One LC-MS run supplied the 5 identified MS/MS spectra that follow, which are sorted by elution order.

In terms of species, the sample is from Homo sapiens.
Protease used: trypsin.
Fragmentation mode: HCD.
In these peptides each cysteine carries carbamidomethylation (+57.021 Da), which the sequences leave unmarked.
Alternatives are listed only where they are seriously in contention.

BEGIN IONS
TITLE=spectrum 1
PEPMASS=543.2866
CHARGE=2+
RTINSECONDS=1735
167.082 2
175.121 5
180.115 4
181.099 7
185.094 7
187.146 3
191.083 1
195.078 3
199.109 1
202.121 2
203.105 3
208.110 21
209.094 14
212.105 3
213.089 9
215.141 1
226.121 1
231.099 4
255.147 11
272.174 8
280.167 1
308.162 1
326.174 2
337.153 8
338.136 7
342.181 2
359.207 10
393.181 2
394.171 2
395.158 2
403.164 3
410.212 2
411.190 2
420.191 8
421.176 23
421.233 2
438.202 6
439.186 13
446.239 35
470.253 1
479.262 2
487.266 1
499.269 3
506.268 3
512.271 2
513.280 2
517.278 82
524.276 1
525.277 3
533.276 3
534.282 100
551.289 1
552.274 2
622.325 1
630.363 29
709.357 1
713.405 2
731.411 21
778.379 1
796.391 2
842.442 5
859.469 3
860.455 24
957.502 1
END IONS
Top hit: QPQ[+0.9840]TLASSPR (confidence 99%)
What each peak is:
parent-18^2+ 534.282
y5 517.278
y4 446.239
y6 630.363
y8 860.455
y7 731.411
b2-18 208.110
b2-17 209.094
b4-17 439.186
y2-17 255.147
y3 359.207
int Q[+0.9840]T-18 213.089
b3-18 337.153
y2 272.174
int SP 185.094
b3-17 338.136
b4-18 438.202
y1 175.121
y8-18 842.442
int Q[+0.9840]T 231.099
y5-18 499.269
int Q[+0.9840]T-28 203.105
int TL-28 187.146
b5-17 552.274
b8-18 796.391
y9^2+ 479.262
y3-17 342.181
int SP-18 167.082
y7-18 713.405
b6-18 622.325
b5-18 551.289
b2 226.121
y9 957.502
int TL 215.141
b7-18 709.357
y9-18^2+ 470.253

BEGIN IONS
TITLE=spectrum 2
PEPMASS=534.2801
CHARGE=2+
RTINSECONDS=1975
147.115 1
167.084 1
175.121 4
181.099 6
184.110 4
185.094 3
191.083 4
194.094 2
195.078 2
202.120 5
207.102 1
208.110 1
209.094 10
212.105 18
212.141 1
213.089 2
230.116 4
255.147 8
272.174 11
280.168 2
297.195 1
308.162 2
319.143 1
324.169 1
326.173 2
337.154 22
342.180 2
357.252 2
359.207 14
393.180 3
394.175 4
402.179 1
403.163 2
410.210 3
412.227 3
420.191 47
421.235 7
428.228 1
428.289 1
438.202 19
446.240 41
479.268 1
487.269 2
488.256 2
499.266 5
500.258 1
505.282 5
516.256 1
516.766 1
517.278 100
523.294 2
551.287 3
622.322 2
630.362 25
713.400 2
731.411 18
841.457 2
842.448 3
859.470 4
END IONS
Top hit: [-17.0265]-QPQTLASSPR (confidence 99%)
What each peak is:
y5 517.278
b4-18 420.191
y4 446.240
y6 630.362
b3 337.154
b4 438.202
int QT-18 212.105
y7 731.411
y3 359.207
y2 272.174
b2 209.094
y2-17 255.147
y8-18^2+ 421.235
a2 181.099
int QT-28 202.120
y5-18 499.266
y8 859.470
b2-18 191.083
y1 175.121
int QT 230.116
int SP 185.094
b5 551.287
a4 410.210
y8-17 842.448
y7-18 713.400
y3-17 342.180
y8-18 841.457
b6 622.322
a5 523.294
int SP-18 167.084
y4-18 428.228
b3-18 319.143

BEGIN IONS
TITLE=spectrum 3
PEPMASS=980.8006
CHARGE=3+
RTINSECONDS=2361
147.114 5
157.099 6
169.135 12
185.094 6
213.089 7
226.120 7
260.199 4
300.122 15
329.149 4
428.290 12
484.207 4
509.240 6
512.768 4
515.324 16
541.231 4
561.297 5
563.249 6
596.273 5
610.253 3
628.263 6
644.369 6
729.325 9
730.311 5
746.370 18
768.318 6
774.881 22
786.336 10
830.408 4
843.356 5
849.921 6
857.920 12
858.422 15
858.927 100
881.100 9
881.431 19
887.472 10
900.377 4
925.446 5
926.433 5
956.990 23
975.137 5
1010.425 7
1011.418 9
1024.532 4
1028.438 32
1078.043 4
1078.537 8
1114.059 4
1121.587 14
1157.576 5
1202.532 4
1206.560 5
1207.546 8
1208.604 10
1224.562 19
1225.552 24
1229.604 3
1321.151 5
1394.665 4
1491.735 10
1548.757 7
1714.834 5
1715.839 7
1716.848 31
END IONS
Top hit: SPDPSGSSAGGQPVPAGPGESPHGWESPALK (confidence 98%)
What each peak is:
y17^2+ 858.927
b12 1028.438
y17 1716.848
y19^2+ 956.990
y15^2+ 774.881
y28^3+ 13C 881.431
b14 1224.562
y14^2+ 746.370
y5 515.324
b3 300.122
y10 1121.587
y4 428.290
y8 887.472
y14 1491.735
b9 786.336
b12-17 1011.418
y28^3+ 881.100
y22^2+ 13C 1078.537
y15 1548.757
int PD 213.089
b12-18 1010.425
int QP 226.120
y6 644.369
b7 628.263
b9-18 768.318
b2 185.094
y17-18^2+ 849.921
int PAGPGE 509.240
a2 157.099
parent-17^3+ 975.137
y1 147.114
y28^2+ 1321.151
b10 843.356
b14-18 1206.560
y10^2+ 561.297
b6 541.231
y22^2+ 1078.043
y2 260.199
y9^2+ 512.768
b5 484.207
y9 1024.532
b11 900.377
int PSGS 329.149
b7-18 610.253

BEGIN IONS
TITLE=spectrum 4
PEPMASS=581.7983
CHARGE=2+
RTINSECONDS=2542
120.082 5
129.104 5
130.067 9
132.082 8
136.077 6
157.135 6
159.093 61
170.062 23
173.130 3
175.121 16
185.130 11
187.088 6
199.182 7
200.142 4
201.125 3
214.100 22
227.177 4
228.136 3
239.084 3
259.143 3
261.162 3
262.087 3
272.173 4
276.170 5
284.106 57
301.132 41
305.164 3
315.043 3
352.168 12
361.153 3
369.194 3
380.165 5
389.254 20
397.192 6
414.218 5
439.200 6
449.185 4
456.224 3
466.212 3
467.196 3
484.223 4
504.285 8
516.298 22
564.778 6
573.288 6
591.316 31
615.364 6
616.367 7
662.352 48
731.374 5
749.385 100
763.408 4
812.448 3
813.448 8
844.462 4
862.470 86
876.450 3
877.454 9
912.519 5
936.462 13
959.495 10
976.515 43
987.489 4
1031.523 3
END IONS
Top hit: WNLSASDITR (confidence 99%)
What each peak is:
y7 749.385
y8 862.470
Imm-W 159.093
b2-17 284.106
y6 662.352
y9 976.515
b2 301.132
y5 591.316
y3 389.254
y1 175.121
y9-17 959.495
y4 504.285
parent-17^2+ 573.288
b3-17 397.192
y7-18 731.374
y2 276.170
b3 414.218
b4-17 484.223
int NL-28 200.142
y8-18 844.462
y2-17 259.143
int LS-28 173.130
int LS 201.125
int NL 228.136

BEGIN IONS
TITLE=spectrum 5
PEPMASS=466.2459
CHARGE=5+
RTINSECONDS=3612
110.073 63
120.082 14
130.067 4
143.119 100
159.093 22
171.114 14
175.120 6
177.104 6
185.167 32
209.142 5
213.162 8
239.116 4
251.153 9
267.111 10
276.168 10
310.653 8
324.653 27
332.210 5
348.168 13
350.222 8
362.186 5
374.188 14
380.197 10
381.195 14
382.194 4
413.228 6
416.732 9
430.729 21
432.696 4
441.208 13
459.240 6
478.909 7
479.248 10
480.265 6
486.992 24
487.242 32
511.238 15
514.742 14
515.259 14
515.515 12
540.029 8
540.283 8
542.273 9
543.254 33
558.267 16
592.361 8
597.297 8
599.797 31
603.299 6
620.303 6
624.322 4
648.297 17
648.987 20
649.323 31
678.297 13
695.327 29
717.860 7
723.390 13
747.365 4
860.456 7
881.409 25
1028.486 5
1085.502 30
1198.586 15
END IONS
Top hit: GIVLHELMHVLGFWH[+15.9949]EHTR (confidence 90%); alternatively GIVLHELMHVLGFWHEH[+15.9949]TR (confidence 5%)
Same sequence; the site is what is uncertain.
What each peak is for the leading candidate:
a2 143.119
Imm-H 110.073
y8^2+ 543.254
int IV-28 185.167
y15^3+ 13C 649.323
y9^2+ 599.797
y8 1085.502
y5 695.327
y6 881.409
Imm-W 159.093
y15^3+ 648.987
int HELM 511.238
y9 1198.586
Imm-F 120.082
b2 171.114
y7^2+ 514.742
y5^2+ 348.168
y5-17 678.297
y6^2+ 441.208
y11^3+ 13C 479.248
int LHE 380.197
int HE 267.111
y2 276.168
int LH 251.153
y4 542.273
int VLH 350.222
int IV 213.162
y11^2+ 717.860
y11^3+ 478.909
y14^3+ 603.299
y1 175.120
y3 413.228
y7 1028.486
int LHE-18 362.186
int LMH 382.194
int HT 239.116
y6-17^2+ 432.696